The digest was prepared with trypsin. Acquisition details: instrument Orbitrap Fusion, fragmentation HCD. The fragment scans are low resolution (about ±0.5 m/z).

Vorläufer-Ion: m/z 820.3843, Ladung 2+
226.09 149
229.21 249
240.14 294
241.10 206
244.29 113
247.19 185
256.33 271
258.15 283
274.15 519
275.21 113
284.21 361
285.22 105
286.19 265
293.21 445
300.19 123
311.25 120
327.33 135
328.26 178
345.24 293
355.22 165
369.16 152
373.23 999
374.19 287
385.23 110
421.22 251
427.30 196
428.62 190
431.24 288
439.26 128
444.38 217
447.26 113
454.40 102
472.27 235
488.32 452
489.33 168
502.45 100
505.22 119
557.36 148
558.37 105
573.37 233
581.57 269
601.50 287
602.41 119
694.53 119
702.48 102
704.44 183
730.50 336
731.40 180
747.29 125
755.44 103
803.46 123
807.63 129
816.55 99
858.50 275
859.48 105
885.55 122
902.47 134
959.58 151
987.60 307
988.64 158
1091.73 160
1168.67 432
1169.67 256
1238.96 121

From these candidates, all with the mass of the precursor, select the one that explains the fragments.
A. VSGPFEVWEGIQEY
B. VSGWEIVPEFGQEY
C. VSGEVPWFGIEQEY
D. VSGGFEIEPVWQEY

It's C: VSGEVPWFGIEQEY. Series b and y, matched ions: 5 for A, 3 for B, 10 for C and 3 for D.

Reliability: confident
Labelled peaks: 226.09 b3-H2O+, 244.29 b3+, 293.21 y2-H2O+, 311.25 y2+, 345.24 a4+, 355.22 b4-H2O+, 373.23 b4+, 374.19 b4+ isotope, 421.22 y3-H2O+, 439.26 y3+, 444.38 a5+, 454.40 b5-H2O+, 472.27 b5+, 755.44 b7+, 885.55 y7+, 902.47 b8+, 959.58 b9+, 1168.67 y9+, 1169.67 y9+ isotope